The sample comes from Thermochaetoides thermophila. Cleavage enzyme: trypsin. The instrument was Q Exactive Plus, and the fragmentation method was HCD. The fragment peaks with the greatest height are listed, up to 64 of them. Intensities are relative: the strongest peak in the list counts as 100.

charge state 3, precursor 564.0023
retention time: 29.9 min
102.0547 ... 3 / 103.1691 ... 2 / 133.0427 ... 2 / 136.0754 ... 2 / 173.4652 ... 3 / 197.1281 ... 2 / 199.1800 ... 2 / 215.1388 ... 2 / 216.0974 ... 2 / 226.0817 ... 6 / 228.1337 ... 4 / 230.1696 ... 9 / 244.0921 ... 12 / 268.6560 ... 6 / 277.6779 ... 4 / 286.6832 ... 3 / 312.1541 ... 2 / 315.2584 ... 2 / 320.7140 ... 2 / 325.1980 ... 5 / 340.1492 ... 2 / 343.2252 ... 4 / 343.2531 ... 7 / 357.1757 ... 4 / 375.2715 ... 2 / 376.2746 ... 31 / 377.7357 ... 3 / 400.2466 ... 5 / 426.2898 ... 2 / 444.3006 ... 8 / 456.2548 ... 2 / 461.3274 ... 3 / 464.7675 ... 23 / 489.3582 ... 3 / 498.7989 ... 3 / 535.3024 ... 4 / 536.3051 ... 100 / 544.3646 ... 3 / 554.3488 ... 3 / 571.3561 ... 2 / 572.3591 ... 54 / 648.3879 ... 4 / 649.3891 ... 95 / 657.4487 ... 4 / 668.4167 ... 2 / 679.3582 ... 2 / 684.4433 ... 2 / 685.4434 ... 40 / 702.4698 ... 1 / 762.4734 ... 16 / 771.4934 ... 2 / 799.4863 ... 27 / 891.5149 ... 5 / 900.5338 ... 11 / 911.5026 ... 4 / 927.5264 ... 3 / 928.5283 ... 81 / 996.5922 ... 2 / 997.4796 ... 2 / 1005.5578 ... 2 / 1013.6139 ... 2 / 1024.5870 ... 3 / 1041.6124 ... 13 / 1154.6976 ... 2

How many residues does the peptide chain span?
The peptide has 10 residues.

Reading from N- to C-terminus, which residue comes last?
The residue is lysine (K).

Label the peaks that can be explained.
102.0547: immonium E, 133.0427: immonium C(cam), 216.0974: internal NE-CO, 226.0817: internal NE-H2O, 228.1337: internal LN, 230.1696: cleaved tag, 244.0921: internal NE, 268.6560: y(2)++, 315.2584: a(1)+, 325.1980: y(3)++, 343.2531: b(1)+, 357.1757: internal LNE, 376.2746: y(1)+, 426.2898: b(2)-H2O+, 444.3006: b(2)+, 536.3051: y(2)+, 544.3646: a(3)+, 554.3488: b(3)-H2O+, 572.3591: b(3)+, 649.3891: y(3)+, 657.4487: a(4)+, 668.4167: b(4)-NH3+, 685.4434: b(4)+, 762.4734: y(4)+, 771.4934: a(5)+, 799.4863: b(5)+, 891.5149: y(5)+, 900.5338: a(6)+, 911.5026: b(6)-NH3+, 928.5283: b(6)+, 1005.5578: y(6)+, 1013.6139: a(7)+, 1024.5870: b(7)-NH3+, 1041.6124: b(7)+, 1154.6976: b(8)+

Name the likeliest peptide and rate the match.
[+229.1629]-ITQLNEILC[+57.0215]K[+229.1629]
Reliability: very high, 99%

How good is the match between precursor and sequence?
-3.0 ppm, based on a calculated m/z of 564.0040.

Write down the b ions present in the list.
b1, b2, b3, b4, b5, b6, b7 and b8.

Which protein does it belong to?
Adenylosuccinate lyase (CTHT_0024020, G0S543, Chaetomium thermophilum), residues 215 to 224.

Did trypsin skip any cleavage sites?
Missed sites: 0.